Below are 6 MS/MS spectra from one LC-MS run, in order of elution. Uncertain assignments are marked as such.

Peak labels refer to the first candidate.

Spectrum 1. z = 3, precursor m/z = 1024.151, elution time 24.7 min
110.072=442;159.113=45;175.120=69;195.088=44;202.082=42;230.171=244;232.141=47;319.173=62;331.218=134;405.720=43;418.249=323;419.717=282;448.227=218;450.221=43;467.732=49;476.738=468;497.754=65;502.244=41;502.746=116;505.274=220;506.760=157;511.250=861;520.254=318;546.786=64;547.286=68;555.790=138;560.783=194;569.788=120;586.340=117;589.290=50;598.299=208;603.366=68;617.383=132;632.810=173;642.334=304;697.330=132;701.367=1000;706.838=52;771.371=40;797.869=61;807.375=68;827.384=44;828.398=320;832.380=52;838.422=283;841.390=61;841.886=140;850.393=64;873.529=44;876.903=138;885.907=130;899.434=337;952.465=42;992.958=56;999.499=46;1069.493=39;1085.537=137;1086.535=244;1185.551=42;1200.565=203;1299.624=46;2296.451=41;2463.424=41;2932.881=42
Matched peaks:
mz,ion
175.120,y1
232.141,y2
319.173,y3
505.274,y5
642.334,y6
771.371,y7
828.398,y8
899.434,y9
450.221,y9²⁺
1085.537,y11
1200.565,y12
1299.624,y13
331.218,b1
418.249,b2
586.340,b4
701.367,b5
838.422,b6
419.717,b6²⁺
448.227,b7²⁺
952.465,b8
476.738,b8²⁺
520.254,b9²⁺
569.788,b10²⁺
598.299,b11²⁺
850.393,b17²⁺
885.907,b18²⁺
992.958,b20²⁺
467.732,b8-H2O²⁺
511.250,b9-H2O²⁺
560.783,b10-H2O²⁺
589.290,b11-H2O²⁺
632.810,b12-H2O²⁺
697.330,b13-H2O²⁺
797.869,b16-H2O²⁺
841.390,b17-H2O²⁺
876.903,b18-H2O²⁺
195.088,HG internal
202.082,GGS internal
110.072,imm(H)
230.171,intact tag
841.886,b17-H2O²⁺ 13C
1086.535,y11 13C
Sequence: [TMT6plex]-TSPADHGGSVGSESGGSAVDSVAGEHSVSGR isolated at M+1
Probability correct: 99%
Molecular formula: C120[13C]4H198N39[15N]O51 | Organism: Mus musculus | Observed mass: 3069.431 Da (M+1 peak)

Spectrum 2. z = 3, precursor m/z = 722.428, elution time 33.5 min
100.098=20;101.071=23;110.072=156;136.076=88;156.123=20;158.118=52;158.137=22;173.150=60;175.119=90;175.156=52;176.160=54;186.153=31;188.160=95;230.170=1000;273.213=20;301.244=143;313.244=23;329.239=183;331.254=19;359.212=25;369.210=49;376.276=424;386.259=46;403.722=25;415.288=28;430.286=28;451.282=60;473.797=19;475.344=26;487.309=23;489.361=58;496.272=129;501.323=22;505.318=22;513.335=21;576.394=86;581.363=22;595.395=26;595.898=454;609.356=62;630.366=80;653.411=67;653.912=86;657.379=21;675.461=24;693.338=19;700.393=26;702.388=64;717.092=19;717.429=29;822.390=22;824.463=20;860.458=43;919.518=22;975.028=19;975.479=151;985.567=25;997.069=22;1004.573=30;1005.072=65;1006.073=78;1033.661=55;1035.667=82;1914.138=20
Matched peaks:
mz,ion
376.276,y1
475.344,y2
576.394,y3
675.461,y4
595.898,y7²⁺
653.411,y8²⁺
329.239,b1
430.286,b2
501.323,b3
630.366,b4
860.458,b6
975.479,b7
824.463,y11-NH3²⁺
301.244,a1
230.170,intact tag
653.912,y8²⁺ 13C
Sequence: [TMT6plex]-VTAETEN[Deamidated]GK[TMT6plex]TVTVK[TMT6plex]
Probability correct: 90%
Molecular formula: C86[13C]12H168N19[15N]3O31 | Organism: Mus musculus | Observed mass: 2164.262 Da

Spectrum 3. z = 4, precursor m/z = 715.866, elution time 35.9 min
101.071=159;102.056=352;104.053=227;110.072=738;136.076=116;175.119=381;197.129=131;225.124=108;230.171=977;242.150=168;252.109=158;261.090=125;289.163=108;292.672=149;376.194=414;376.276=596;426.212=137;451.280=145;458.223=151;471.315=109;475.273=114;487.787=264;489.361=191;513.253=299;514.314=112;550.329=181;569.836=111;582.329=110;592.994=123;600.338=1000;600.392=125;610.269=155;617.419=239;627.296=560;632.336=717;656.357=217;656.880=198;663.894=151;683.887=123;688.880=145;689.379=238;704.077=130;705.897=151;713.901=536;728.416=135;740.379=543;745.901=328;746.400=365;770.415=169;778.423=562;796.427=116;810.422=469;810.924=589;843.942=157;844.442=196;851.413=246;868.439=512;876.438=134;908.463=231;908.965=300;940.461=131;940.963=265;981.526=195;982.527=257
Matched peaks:
mz,ion
175.119,y1
289.163,y2
376.194,y3
513.253,y4
627.296,y5
740.379,y6
868.439,y7
981.526,y8
632.336,b6²⁺
688.880,b7²⁺
745.901,b8²⁺
810.422,b9²⁺
940.461,b11²⁺
610.269,y5-NH3
851.413,y7-NH3
426.212,y7-NH3²⁺
101.071,imm(Q)
102.056,imm(E)
104.053,imm(M)
110.072,imm(H)
230.171,intact tag
689.379,b7²⁺ 13C
746.400,b8²⁺ 13C
810.924,b9²⁺ 13C
940.963,b11²⁺ 13C
Sequence: [TMT6plex]-K[TMT6plex]K[Succinyl]M[Oxidation]EGDLNEMEIQLNHSNR
Probability correct: 85%
Lower-ranked matches: something unlisted (15%)
Molecular formula: C113[13C]8H200N32[15N]2O41S2 | Observed mass: 2859.435 Da

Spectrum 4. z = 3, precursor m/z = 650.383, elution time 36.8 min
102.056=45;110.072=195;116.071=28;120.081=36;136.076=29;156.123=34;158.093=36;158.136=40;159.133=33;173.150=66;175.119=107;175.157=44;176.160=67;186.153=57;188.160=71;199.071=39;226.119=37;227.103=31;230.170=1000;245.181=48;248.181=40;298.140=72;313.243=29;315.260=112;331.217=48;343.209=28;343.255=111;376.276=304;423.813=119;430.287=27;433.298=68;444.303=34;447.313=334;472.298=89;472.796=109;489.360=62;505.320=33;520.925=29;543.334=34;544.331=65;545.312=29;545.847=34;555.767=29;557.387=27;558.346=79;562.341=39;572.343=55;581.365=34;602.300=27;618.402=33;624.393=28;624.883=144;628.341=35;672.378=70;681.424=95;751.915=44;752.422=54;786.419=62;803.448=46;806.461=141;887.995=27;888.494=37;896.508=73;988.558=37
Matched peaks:
mz,ion
376.276,y1
447.313,y2
562.341,y3
806.461,y5
343.255,b1
472.298,b2
543.334,b3
672.378,b4
786.419,b5
572.343,b6²⁺
751.915,b9²⁺
430.287,y2-NH3
544.331,y3-H2O
545.312,y3-NH3
315.260,a1
444.303,a2
102.056,imm(E)
120.081,imm(F)
230.170,intact tag
752.422,b9²⁺ 13C
Sequence: [TMT6plex]-IEAQ[Deamidated]NK[TMT6plex]PFDAK[TMT6plex]
Probability correct: 90%
Lower-ranked matches: [TMT6plex]-IEAQN[Deamidated]K[TMT6plex]PFDAK[TMT6plex] (10%)
These differ only in where the modification sits.
Molecular formula: C80[13C]12H148N17[15N]3O25 | Observed mass: 1948.127 Da

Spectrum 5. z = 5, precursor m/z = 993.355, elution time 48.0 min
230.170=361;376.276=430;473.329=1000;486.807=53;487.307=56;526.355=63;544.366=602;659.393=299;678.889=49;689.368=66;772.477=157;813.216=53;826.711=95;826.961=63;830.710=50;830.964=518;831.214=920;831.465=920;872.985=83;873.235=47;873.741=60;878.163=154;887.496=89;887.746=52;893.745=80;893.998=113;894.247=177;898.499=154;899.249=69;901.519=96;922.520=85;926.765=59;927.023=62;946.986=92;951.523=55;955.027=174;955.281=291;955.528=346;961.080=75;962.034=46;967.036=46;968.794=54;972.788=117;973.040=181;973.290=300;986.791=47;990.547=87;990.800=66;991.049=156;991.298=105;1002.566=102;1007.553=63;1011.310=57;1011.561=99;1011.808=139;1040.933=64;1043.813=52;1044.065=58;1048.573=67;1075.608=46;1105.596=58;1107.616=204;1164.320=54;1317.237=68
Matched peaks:
mz,ion
376.276,y1
473.329,y2
544.366,y3
659.393,y4
772.477,y5
901.519,y6
1002.566,y7
486.807,b7²⁺
678.889,b11²⁺
967.036,b17²⁺
878.163,b22³⁺
1107.616,b26³⁺
526.355,y3-H2O
689.368,DK[TMT6plex]ES internal
230.170,intact tag
487.307,b7²⁺ 13C
Sequence: [TMT6plex]-TTLTGLRPGTEYGIGVSAVK[TMT6plex]GDK[TMT6plex]ESDPATINAATEIDAPK[TMT6plex] isolated at M+2
Probability correct: 85%
Lower-ranked matches: something unlisted (15%)
Molecular formula: C206[13C]16H367N51[15N]4O71 | Organism: Mus musculus | Observed mass: 4961.739 Da (M+2 peak)

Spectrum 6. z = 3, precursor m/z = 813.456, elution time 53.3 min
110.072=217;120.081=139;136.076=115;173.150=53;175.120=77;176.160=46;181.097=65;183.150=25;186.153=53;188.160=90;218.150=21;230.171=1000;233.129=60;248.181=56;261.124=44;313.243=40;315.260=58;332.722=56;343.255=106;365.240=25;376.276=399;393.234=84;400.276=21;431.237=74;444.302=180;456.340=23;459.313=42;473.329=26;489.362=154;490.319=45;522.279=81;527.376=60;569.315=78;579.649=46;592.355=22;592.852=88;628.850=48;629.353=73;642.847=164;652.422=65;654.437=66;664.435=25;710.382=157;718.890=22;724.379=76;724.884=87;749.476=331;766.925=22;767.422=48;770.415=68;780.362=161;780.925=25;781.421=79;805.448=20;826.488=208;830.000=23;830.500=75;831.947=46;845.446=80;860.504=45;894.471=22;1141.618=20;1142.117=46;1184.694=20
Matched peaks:
mz,ion
376.276,y1
489.362,y2
652.422,y3
749.476,y4
830.000,y9²⁺
393.234,b1
522.279,b2
780.362,b4
569.315,b5²⁺
642.847,b6²⁺
724.379,b7²⁺
780.925,b8²⁺
845.446,b9²⁺
860.504,y5-H2O
365.240,a1
120.081,imm(F)
136.076,imm(Y)
230.171,intact tag
724.884,b7²⁺ 13C
Sequence: [TMT6plex]-YEE[Methyl]DK[TMT6plex]FYLEPYLK[TMT6plex]
Probability correct: 70%
Lower-ranked matches: [TMT6plex]-YEED[Methyl]K[TMT6plex]FYLEPYLK[TMT6plex] (15%); something unlisted (15%)
These differ only in where the modification sits.
Organism: Mus musculus | Observed mass: 2437.346 Da

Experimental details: Sample: Mus musculus. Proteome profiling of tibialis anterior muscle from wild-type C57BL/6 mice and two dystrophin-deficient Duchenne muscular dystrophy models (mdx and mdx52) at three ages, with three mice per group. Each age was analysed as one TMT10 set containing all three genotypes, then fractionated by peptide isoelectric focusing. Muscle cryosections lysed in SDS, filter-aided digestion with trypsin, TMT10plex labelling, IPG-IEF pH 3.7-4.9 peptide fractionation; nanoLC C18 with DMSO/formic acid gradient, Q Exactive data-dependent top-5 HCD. Digestion of the proteins employed trypsin. These are HCD spectra acquired on Q Exactive.